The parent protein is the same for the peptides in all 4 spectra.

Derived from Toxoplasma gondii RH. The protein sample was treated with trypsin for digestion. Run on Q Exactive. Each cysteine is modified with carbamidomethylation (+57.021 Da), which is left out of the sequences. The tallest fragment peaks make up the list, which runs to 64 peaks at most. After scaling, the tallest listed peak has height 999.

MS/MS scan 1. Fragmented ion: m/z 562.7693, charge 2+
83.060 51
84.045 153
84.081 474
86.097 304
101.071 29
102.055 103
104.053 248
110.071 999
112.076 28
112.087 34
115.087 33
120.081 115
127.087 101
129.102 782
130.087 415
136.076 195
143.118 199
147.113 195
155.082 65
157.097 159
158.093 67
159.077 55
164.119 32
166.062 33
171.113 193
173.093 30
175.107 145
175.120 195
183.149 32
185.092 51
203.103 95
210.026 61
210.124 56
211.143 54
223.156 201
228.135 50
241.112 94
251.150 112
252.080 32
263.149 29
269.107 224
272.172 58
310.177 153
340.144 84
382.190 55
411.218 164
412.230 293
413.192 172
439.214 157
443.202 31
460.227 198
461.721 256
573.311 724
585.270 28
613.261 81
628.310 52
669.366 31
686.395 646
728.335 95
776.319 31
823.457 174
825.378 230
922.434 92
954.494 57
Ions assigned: immonium E-H2O 84.045, immonium K-NH3 84.081, immonium E 102.055, immonium M 104.053, y1-H2O 129.102, y1-NH3 130.087, immonium Y 136.076, y1 147.113, a2 175.107, b2-H2O 185.092, b2 203.103, y2 310.177, y7²⁺ 413.192, y3 439.214, y8²⁺ 461.721, b6 585.270, internal PPGMTE 613.261, y6 728.335, y7 825.378, y8 922.434
Leading candidate: TTPPGMTEYK
Match probability: 0.99

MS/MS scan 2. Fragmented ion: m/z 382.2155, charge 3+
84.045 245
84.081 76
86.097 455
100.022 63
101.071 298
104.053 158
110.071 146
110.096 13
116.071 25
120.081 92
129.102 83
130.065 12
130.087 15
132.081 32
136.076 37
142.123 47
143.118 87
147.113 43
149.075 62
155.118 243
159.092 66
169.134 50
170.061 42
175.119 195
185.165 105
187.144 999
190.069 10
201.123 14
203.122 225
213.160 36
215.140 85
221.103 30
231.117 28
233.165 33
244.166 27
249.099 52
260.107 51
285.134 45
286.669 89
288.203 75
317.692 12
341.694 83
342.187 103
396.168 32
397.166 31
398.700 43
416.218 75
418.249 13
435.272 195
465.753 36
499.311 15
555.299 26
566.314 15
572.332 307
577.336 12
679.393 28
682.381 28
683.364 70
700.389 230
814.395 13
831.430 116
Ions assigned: immonium Q-NH3 84.045, immonium L/I 86.097, immonium Q 101.071, immonium M 104.053, immonium H 110.071, immonium F 120.081, y1 175.119, internal LV-CO 185.165, a2 187.144, internal VM-CO 203.122, internal LV 213.160, b2 215.140, internal VM 231.117, internal MQ 260.107, internal HF 285.134, y4²⁺ 286.669, y2 288.203, y5-NH3²⁺ 342.187, internal MQH 397.166, y6²⁺ 416.218, y3-NH3 418.249, y3 435.272, y7²⁺ 465.753, b5-H2O 555.299, y4 572.332, y5-NH3 683.364, y5 700.389, y6 831.430
Leading candidate: TLVMQHFLR
Match probability: 0.99

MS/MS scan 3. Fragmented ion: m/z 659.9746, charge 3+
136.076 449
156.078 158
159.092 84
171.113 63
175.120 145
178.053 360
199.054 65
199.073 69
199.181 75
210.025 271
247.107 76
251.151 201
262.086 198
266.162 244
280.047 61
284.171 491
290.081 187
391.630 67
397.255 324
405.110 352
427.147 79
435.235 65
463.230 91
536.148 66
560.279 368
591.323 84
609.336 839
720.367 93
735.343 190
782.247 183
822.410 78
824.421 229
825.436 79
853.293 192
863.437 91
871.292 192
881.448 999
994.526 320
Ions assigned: immonium Y 136.076, internal IG 171.113, internal IH 251.151, a2 262.086, y2-H2O 266.162, y2 284.171, b2 290.081, y3 397.255, b3 405.110, internal PDIH 463.230, b4 536.148, y5-H2O 591.323, y5 609.336, y6-NH3 720.367, b6-H2O 782.247, y7 824.421, b7-H2O 853.293, y8-H2O 863.437, b7 871.292, y8 881.448, y9 994.526
Leading candidate: CEDMYTALIGSQPDIHK
Match probability: 0.99

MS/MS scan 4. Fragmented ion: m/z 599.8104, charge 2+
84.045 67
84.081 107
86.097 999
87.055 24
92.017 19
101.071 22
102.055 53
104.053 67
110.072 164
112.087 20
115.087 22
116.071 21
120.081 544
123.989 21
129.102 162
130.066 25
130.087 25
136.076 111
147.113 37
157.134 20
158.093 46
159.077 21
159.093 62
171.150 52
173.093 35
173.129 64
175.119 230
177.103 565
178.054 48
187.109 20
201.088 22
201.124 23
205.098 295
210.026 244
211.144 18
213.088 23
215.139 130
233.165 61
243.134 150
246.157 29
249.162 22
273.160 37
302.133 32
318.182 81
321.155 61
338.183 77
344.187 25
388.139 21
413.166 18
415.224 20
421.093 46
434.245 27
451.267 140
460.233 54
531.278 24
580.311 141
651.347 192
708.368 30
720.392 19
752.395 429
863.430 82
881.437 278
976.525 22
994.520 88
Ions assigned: immonium E-H2O 84.045, immonium L/I 86.097, immonium E 102.055, immonium R-NH3 112.087, immonium F 120.081, immonium Y 136.076, y1-NH3 158.093, internal TA 173.093, y1 175.119, a2 177.103, internal AE 201.088, b2 205.098, internal LE-CO 215.139, internal LE 243.134, internal ETA 302.133, b3 318.182, y2-NH3 321.155, y2 338.183, y3-NH3 434.245, y3 451.267, y4 580.311, y5 651.347, y6 752.395, y7-H2O 863.430, y7 881.437, y8 994.520
Leading candidate: GFLETAELYR
Match probability: 0.99

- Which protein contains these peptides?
  Rhoptry neck protein RON3 (BN1205_064400, V4YW47).